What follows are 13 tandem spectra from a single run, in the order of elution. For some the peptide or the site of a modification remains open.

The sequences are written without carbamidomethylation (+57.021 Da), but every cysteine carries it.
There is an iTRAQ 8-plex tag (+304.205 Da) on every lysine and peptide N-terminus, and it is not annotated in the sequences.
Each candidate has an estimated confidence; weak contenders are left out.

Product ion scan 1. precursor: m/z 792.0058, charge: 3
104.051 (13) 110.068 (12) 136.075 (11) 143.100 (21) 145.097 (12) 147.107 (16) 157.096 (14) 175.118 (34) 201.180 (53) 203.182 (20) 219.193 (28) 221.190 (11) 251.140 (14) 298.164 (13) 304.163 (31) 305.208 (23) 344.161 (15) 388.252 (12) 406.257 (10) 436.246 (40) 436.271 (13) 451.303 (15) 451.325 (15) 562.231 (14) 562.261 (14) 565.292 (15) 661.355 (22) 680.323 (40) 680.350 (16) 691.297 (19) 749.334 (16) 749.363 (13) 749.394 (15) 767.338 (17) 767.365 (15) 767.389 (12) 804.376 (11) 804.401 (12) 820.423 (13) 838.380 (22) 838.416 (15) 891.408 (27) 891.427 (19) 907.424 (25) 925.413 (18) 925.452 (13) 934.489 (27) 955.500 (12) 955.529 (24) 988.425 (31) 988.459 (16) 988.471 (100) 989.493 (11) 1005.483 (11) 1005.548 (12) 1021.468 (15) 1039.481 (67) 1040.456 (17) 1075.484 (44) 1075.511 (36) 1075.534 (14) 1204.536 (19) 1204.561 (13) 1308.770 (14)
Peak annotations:
104.051 immonium M
175.118 y1
304.163 y2
436.246 b1
565.292 b2
680.323 b3
691.297 y5
749.334 b4-H2O
767.365 b4
804.376 y6
838.380 b5
891.408 y7
907.424 b6-H2O
925.413 b6
988.459 y8
1021.468 b7-H2O
1039.481 b7
1075.484 y9
1204.536 y10
Rank 1: MEDSASNMESPSLEEEER
Confidence: almost certain, 99%
Chemical formula: C87[13C]7H152N25[15N]O41S2
Precursor error: -12.6 ppm
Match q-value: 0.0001
Source protein: Uncharacterized protein (Ahy_B08g089655, A0A444XYI3)

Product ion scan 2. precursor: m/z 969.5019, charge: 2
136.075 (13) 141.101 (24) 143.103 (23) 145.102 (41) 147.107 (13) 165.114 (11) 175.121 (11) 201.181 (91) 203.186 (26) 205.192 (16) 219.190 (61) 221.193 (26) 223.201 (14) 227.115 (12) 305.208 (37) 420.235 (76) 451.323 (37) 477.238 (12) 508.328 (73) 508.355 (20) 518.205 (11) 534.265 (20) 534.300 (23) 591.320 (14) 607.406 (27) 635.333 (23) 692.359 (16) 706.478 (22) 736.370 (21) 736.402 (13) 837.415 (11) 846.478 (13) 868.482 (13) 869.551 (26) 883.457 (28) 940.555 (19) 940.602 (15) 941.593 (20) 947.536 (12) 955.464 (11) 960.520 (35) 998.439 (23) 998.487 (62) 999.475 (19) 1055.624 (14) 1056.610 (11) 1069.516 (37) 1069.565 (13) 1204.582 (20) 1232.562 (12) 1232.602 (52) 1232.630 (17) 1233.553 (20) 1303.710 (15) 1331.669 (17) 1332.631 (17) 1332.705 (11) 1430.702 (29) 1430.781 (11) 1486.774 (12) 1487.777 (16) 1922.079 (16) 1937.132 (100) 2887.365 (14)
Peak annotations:
136.075 immonium Y
420.235 b1
451.323 y1
607.406 y3
635.333 b3
706.478 y4
736.370 b4
869.551 y5
883.457 b5
960.520 prec-H2O++
998.487 b6
1055.624 y7
1069.516 b7
1204.582 a8
1232.562 b8
1303.710 y9
1430.702 b10
Rank 1: DNTTFDAYVVGK
Confidence: almost certain, 99%
Chemical formula: C73[13C]14H136N20[15N]2O27
Precursor error: -23.9 ppm
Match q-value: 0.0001
Source protein: Dienelactone hydrolase domain-containing protein (Ahy_B03g067178, A0A445A5Z7)

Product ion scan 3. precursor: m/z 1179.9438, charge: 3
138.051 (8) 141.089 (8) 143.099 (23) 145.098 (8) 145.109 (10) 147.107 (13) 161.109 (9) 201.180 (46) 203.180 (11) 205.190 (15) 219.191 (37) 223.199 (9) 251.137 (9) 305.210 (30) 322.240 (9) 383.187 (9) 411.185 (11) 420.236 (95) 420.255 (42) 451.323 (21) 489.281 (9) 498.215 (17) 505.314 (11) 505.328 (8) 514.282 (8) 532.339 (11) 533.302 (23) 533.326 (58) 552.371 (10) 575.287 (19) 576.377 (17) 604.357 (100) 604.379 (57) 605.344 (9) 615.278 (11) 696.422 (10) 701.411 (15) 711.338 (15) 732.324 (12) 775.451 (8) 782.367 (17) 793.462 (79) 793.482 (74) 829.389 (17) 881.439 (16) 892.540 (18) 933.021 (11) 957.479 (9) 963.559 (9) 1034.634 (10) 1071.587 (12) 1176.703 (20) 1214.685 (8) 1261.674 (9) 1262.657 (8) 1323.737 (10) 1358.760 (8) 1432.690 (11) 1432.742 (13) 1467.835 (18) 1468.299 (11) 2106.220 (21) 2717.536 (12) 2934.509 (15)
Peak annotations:
420.236 b1
451.323 y1
505.328 a2
533.326 b2
552.371 y2
576.377 a3
604.357 b3
615.278 int PPSEGF
696.422 y4
701.411 b4
775.451 y5-H2O
793.462 y5
892.540 y6
933.021 b12++
963.559 y7
1034.634 y8
1071.587 b15-H2O++
1176.703 y10
1432.742 b11
2106.220 y16
2934.509 y24
Rank 1: DLAPPSEGFVDKPPTSDAAAAVPGSTK
Confidence: almost certain, 99%
Chemical formula: C136[13C]21H253N38[15N]3O50
Precursor error: -29.2 ppm
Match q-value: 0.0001

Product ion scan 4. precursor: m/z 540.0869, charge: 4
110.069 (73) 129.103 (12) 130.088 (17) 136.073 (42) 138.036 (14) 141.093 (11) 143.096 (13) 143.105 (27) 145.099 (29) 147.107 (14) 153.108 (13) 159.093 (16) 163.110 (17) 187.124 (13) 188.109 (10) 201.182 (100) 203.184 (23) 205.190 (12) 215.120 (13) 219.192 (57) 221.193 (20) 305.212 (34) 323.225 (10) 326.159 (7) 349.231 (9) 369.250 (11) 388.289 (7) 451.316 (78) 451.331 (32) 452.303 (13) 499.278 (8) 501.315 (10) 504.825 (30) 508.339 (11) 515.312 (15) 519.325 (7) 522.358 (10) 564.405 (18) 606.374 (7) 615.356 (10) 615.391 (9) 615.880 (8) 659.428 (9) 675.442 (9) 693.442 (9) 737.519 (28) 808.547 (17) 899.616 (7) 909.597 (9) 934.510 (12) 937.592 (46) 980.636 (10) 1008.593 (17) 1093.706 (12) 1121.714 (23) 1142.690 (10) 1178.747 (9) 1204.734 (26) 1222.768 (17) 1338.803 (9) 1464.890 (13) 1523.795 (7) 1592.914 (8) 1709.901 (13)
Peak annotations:
305.212 cleaved tag
451.316 y1
504.825 b4++
564.405 y2
659.428 b7-H2O++
675.442 y3-H2O
693.442 y3
737.519 b1
808.547 b2
909.597 a3
937.592 b3
1121.714 b5
1204.734 b6-H2O
1222.768 b6
1464.890 b8
Rank 1: KAEALTLEELK
Confidence: almost certain, 99%
Chemical formula: C76[13C]21H169N22[15N]3O28
Precursor error: +0.0 ppm
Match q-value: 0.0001

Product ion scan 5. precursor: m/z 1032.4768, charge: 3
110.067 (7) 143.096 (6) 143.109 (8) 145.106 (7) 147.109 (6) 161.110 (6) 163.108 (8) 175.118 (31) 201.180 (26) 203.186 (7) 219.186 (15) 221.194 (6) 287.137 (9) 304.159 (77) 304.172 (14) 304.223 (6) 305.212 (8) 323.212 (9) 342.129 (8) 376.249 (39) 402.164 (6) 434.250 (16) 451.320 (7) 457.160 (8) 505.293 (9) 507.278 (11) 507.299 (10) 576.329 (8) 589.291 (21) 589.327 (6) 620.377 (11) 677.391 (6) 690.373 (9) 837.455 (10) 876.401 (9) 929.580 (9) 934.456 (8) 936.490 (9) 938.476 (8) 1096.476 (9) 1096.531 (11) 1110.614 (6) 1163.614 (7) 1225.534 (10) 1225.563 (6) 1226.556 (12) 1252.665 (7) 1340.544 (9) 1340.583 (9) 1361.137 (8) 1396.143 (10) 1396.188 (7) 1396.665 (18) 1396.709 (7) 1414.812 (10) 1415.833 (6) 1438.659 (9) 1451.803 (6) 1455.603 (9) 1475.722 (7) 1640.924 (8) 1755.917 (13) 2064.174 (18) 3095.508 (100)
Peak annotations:
175.118 y1
287.137 y2-NH3
304.159 y2
305.212 cleaved tag
342.129 int PED
376.249 b1
402.164 y3-NH3
507.299 b2
589.291 y5
620.377 b3
677.391 b4
876.401 y8
1096.476 y10
1225.534 y11
1340.544 y12
1396.665 b24++
1414.812 b11
1455.603 y13
1640.924 b13
1755.917 b14
Rank 1: AMLGLRPGLSNPEDDEGYSAEGLDER
Confidence: almost certain, 99%
Chemical formula: C123[13C]7H207N36[15N]O48S
Precursor error: -23.7 ppm
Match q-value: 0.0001
Source protein: Glycosyltransferase (Ahy_Scaffold1g107358, A0A444WVK5)

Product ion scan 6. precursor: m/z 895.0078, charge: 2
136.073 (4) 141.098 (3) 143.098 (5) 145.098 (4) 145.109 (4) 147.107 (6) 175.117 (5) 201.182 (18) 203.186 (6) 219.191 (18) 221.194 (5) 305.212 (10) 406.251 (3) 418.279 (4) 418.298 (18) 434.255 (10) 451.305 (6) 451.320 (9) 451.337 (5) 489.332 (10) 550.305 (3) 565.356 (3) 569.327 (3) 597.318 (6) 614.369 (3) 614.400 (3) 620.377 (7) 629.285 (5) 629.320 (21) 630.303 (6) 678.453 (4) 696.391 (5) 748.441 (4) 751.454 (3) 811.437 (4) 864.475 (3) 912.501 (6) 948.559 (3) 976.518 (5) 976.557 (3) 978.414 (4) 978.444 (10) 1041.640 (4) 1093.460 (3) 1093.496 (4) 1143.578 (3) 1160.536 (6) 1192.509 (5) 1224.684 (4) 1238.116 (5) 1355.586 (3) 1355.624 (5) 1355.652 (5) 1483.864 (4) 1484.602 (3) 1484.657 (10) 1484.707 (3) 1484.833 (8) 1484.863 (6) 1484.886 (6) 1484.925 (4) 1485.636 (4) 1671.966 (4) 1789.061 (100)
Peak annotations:
136.073 immonium Y
305.212 cleaved tag
418.298 b1
451.320 y1
489.332 b2
565.356 y2
620.377 b3
678.453 y3
748.441 b4
1041.640 y6
1224.684 b8
1789.061 prec
Rank 1: LAMQYSLLNK
Confidence: highly likely, 90%
Chemical formula: C67[13C]14H137N19[15N]2O21S
Precursor error: -23.4 ppm
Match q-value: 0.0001

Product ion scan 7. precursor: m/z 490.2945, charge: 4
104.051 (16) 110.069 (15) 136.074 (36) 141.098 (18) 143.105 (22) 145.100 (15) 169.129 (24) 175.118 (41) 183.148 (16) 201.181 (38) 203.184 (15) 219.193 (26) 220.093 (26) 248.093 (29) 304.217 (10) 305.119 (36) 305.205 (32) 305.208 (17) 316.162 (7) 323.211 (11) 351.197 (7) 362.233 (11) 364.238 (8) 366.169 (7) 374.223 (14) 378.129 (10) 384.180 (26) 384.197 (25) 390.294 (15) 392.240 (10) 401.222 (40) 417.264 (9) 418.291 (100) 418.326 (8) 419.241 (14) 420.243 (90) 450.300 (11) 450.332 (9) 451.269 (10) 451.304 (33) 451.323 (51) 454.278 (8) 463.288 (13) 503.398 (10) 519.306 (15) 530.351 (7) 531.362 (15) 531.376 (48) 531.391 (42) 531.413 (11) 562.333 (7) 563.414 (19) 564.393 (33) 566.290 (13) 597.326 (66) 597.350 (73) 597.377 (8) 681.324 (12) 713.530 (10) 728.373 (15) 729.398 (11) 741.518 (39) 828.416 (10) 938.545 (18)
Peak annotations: none
Rank 1: unknown

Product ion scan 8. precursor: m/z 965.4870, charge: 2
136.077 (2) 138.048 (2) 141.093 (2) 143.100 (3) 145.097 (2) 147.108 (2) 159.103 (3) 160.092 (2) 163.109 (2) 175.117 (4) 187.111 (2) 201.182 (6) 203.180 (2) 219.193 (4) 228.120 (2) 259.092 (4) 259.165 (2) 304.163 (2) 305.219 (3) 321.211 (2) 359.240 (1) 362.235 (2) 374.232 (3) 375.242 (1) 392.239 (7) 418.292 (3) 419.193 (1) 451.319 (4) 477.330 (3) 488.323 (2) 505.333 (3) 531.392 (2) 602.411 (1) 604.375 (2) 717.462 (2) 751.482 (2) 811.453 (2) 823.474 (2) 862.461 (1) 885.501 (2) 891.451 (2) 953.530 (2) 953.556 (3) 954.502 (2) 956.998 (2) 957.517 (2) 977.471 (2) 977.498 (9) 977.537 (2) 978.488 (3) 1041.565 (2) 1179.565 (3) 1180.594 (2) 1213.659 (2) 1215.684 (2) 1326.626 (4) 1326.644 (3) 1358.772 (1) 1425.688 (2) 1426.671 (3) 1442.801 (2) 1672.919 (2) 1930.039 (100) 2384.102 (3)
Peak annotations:
175.117 y1
392.239 b1
477.330 a2
505.333 b2
751.482 b4
953.530 b6
956.998 prec-NH3++
977.498 y9
1179.565 y11
1326.626 y12
1425.688 y13
Rank 1: SLVFSDSPMVSVMAR
Confidence: highly likely, 90%
Chemical formula: C77[13C]7H140N21[15N]O25S2
Precursor error: -21.3 ppm
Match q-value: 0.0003
Source protein: Calcineurin-like phosphoesterase domain-containing protein (Ahy_B04g073623, A0A444ZQY6)

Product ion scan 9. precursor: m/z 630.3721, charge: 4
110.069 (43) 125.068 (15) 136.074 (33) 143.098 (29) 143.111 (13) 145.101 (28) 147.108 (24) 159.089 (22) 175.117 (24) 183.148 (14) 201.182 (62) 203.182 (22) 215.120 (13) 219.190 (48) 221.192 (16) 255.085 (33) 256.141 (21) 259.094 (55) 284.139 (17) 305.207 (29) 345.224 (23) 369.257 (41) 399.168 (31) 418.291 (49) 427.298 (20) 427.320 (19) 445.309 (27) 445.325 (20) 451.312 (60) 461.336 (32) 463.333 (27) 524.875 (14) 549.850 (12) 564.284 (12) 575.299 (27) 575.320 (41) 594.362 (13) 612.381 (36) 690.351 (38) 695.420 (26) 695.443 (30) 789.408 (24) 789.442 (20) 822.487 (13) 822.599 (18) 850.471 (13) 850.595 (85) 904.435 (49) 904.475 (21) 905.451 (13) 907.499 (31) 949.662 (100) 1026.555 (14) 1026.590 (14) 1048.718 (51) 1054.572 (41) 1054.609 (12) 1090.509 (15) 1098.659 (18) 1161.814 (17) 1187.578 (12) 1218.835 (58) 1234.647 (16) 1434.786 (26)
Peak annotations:
175.117 y1
345.224 y3
369.257 b1++
524.875 b4++
575.320 y5
690.351 y6
789.408 y7
822.599 a2
850.595 b2
904.435 y8
949.662 b3
1048.718 b4
1090.509 y9
1161.814 b5
1187.578 y10
1218.835 b6
Rank 1: KLVVLGIPWDVDTEGLR
Confidence: almost certain, 99%
Chemical formula: C102[13C]14H192N28[15N]2O31
Precursor error: -7.4 ppm
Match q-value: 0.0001

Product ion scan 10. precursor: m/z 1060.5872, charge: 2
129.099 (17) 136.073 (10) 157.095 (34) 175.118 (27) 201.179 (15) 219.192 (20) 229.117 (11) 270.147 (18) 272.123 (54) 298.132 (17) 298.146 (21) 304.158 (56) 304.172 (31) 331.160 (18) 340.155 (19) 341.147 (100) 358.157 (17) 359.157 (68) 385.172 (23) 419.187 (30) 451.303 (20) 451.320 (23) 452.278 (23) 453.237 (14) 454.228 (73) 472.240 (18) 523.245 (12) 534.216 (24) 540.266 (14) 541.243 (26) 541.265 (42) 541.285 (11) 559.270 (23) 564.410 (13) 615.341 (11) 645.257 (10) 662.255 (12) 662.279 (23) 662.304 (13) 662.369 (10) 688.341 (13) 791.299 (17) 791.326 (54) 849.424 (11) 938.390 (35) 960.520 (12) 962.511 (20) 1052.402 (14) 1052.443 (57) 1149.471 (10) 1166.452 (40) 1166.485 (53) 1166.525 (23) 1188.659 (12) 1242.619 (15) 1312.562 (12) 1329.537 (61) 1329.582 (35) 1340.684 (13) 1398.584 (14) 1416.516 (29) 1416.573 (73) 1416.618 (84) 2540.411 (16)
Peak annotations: none
Rank 1: unassigned

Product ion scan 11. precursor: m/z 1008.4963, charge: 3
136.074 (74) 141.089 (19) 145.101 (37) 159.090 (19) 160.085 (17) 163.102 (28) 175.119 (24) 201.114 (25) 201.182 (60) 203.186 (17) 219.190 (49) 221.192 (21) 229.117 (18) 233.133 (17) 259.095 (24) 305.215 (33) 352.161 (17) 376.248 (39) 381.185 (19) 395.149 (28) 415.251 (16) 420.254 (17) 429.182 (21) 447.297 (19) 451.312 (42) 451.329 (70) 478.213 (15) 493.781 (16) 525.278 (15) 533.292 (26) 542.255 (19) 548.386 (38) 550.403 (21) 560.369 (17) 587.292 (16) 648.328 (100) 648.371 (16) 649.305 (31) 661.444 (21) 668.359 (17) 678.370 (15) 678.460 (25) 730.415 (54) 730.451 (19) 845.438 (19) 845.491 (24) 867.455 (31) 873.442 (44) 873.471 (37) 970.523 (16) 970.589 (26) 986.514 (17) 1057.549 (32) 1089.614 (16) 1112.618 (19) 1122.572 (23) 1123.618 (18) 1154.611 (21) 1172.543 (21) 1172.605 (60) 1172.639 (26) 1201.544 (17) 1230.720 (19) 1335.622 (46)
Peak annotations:
136.074 immonium Y
451.312 y1
533.292 b2
648.328 b3
845.438 a5
873.442 b5
986.514 b6
1057.549 b7
1172.605 b8
1230.720 y7
1335.622 b9
Rank 1: NNDPQLADYIESEFLYEQVK
Confidence: highly likely, 90%
Chemical formula: C122[13C]14H207N31[15N]2O44
Precursor error: -23.6 ppm
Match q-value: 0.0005

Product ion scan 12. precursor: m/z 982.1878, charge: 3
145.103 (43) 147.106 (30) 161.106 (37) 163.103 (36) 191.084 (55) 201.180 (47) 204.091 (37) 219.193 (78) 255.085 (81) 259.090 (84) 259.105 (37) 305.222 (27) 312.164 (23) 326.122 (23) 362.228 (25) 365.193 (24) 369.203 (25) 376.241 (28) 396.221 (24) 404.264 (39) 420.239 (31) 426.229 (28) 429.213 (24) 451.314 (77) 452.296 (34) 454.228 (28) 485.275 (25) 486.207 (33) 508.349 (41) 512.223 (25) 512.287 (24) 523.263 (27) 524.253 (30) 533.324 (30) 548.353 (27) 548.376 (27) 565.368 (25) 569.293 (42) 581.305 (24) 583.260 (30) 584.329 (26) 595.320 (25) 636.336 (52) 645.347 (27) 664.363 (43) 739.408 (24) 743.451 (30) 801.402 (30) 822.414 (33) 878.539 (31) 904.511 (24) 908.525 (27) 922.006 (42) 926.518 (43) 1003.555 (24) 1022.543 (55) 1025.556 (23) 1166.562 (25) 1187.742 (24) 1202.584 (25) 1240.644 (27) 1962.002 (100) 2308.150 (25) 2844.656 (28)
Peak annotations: none
Rank 1: no reliable match

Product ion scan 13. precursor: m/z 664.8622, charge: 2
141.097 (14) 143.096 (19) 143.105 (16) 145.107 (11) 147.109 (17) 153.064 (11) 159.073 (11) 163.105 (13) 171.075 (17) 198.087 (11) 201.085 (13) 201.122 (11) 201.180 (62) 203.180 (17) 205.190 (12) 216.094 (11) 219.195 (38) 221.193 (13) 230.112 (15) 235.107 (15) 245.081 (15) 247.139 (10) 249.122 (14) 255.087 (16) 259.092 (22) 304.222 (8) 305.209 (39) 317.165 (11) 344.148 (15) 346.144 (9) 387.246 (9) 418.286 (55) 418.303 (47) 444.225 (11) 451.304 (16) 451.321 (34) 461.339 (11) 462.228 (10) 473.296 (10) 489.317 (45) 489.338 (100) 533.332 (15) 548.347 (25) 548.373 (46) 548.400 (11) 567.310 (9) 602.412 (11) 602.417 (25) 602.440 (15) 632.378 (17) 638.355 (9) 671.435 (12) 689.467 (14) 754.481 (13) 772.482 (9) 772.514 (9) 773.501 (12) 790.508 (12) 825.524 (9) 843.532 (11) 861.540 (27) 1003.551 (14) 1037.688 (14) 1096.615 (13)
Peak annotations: none
Rank 1: unassigned

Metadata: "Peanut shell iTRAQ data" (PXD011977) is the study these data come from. The sample derives from Arachis hypogaea. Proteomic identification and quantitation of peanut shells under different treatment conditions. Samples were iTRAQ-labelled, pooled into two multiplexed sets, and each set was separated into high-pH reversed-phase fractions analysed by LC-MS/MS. Experimental condition: run type: fraction series; material: shell; extract: high-pH reversed-phase peptide fraction; itraq channels: mixed treatment conditions. Protease used: trypsin. Measurements were performed with TripleTOF 5600 as the instrument.